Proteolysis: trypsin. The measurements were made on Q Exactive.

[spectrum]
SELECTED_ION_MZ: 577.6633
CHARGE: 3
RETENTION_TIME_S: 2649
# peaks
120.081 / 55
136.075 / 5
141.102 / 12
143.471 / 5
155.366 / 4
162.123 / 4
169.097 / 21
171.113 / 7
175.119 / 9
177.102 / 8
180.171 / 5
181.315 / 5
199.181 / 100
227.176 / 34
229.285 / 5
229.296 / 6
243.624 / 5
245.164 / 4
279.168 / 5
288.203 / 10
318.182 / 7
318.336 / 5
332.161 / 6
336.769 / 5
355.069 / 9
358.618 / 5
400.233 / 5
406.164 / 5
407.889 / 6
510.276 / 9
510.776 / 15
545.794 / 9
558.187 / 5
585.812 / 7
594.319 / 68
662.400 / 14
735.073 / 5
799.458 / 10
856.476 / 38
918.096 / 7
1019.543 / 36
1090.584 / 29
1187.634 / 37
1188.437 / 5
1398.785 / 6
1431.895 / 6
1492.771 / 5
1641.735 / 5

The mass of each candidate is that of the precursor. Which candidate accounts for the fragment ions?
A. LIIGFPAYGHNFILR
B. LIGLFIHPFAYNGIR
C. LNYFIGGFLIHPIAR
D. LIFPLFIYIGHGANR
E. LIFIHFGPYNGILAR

LIIGFPAYGHNFILR, listed as A. Matched fragment ions of the b and y series: 13 for A, 5 for B, 1 for C, 2 for D and 2 for E.

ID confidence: 0.99
Annotated peaks:
175.119  y1 +R
288.203  y2 +L
662.400  y5 +NFI
799.458  y6 +H
400.233  y6 2+
856.476  y7 +G
1019.543  y8 +Y
510.276  y8 2+
1090.584  y9 +A
545.794  y9 2+
1187.634  y10 +P
594.319  y10 2+
227.176  b2 +LI
585.812  y10-NH3 2+
199.181  a2
141.102  int PA-CO
169.097  int PA
171.113  int IG
318.182  int IGF
332.161  int PAY
120.081  imm. F
136.075  imm. Y